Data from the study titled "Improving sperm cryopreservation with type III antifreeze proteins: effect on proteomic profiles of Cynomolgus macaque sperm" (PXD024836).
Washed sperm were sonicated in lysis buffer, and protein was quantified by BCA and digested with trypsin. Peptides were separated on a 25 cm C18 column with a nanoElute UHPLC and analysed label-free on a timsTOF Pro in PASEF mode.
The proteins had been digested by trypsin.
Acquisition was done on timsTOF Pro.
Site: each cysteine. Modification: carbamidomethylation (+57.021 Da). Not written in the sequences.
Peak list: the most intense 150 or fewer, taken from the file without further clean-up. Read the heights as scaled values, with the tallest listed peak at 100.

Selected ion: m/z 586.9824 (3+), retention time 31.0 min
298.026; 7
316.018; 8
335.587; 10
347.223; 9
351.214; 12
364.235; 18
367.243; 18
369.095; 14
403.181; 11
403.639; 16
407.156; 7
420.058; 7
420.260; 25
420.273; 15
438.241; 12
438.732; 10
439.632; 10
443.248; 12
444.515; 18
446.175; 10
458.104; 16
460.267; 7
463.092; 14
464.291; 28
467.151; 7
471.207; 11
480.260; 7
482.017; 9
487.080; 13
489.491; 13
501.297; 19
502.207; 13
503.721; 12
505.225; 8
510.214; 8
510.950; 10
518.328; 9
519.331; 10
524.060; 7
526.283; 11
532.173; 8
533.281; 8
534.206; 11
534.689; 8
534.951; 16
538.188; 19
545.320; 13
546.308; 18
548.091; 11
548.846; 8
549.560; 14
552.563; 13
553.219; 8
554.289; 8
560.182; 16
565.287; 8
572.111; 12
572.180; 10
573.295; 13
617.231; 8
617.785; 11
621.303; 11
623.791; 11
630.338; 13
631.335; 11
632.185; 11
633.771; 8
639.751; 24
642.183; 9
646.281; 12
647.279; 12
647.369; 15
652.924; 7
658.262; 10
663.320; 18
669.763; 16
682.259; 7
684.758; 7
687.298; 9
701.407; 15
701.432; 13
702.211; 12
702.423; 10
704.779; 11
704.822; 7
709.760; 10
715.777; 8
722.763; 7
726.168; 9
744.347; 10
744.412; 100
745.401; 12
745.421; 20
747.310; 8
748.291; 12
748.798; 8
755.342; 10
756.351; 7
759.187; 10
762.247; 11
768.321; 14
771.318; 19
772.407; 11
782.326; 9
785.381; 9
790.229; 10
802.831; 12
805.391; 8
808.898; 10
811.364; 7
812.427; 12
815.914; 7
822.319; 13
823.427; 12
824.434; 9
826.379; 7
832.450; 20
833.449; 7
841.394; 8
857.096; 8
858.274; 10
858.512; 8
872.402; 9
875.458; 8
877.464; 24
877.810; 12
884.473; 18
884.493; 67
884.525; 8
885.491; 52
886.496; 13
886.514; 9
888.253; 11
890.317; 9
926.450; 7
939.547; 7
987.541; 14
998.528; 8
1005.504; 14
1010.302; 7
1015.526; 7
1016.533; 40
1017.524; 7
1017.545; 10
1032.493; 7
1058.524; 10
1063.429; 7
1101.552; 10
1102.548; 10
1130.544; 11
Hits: {"LPRPPPPEMPESLK(+43.01)K": "75%", "LPRPPPPEMPESLKK(+43.01)": "10%"}
Observed mass: 1757.925 Da
Fragment matches for the first candidate:
351.214 → int(PRP)
367.243 → b3
438.241 → y7^2
464.291 → b4
501.297 → y4-17
518.328 → y4
630.338 → y5-17
631.335 → y5-17 isotope
647.369 → y5
744.412 → y6
745.421 → y6 isotope
823.427 → y14^2
875.458 → y7
884.493 → b8
885.491 → b8 isotope
886.496 → b8 2nd isotope
987.541 → a9
998.528 → b9-17
1015.526 → b9
1101.552 → y9
1102.548 → y9 isotope